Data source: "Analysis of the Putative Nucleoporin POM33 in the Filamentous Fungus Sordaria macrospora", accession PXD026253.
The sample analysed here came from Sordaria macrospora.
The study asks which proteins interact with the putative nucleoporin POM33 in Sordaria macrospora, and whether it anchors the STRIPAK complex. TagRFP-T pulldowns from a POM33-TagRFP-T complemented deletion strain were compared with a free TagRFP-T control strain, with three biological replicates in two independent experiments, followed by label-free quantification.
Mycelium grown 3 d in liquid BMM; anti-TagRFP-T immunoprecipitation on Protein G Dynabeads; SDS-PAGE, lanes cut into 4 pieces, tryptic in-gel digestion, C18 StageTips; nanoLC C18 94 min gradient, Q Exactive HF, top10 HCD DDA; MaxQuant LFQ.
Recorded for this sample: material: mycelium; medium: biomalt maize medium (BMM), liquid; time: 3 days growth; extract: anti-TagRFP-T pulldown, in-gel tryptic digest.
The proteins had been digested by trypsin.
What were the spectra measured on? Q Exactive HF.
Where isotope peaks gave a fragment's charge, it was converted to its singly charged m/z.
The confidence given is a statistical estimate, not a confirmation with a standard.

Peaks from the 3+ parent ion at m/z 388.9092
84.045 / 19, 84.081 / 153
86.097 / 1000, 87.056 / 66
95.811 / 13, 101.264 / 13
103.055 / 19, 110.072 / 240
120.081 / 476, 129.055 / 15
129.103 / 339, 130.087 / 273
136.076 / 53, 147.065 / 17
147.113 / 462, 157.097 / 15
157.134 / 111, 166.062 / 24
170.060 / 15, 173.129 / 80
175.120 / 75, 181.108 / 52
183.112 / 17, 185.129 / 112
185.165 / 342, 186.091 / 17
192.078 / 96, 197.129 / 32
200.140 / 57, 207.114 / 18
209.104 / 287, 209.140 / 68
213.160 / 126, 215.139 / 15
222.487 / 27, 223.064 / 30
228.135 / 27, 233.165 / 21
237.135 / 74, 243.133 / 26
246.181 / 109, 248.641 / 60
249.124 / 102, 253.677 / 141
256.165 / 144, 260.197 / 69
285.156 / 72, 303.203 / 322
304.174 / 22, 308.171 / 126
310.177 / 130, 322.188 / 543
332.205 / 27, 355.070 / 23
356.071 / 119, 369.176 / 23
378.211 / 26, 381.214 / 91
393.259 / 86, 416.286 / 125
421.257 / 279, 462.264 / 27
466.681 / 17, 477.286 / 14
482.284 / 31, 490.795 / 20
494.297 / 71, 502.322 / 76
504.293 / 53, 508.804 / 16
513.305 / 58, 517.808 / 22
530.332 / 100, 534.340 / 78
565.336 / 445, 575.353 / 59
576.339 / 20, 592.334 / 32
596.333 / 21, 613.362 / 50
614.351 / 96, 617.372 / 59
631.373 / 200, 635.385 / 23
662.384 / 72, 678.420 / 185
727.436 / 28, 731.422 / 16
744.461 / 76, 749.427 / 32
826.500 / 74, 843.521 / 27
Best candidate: LAHVLTNLGVK [99%]
Molecular formula: C53H93N15O14
Share of listed intensity explained: 68%
Protein match: Acetyl-coenzyme A synthetase (SMACR_04207, A0A8S8ZCQ0)
Protein positions: 138-148
Neutral mass: 1163.706 Da
Order not fixed by the main ion series: L1-A2
Peak annotations: 84.081 immonium K-NH3; 86.097 immonium L/I; 87.056 immonium N; 110.072 immonium H; 129.103 y1-H2O+; 130.087 y1-NH3+; 147.113 y1+; 157.097 GV internal; 157.134 a2+; 181.108 AH-CO internal; 185.129 b2+; 185.165 VL-CO internal; 197.129 LT-H2O internal; 200.140 NL-CO internal; 209.104 AH internal; 209.140 HV-CO internal; 213.160 VL internal; 215.139 LT internal; 228.135 NL internal; 237.135 HV internal; 246.181 y2+; 285.156 NLG internal; 303.203 y3+; 304.174 b3-H2O+; 308.171 AHV internal; 322.188 b3+; 393.259 a4+; 416.286 y4+; 421.257 b4+; 482.284 y9-NH3++; 490.795 y9++; 513.305 y5-NH3+; 517.808 y10-NH3++; 530.332 y5+; 534.340 b5+; 613.362 y6-H2O+; 614.351 y6-NH3+; 617.372 b6-H2O+; 631.373 y6+; 635.385 b6+; 727.436 y7-NH3+; 731.422 b7-H2O+; 744.461 y7+; 749.427 b7+; 826.500 y8-NH3+; 843.521 y8+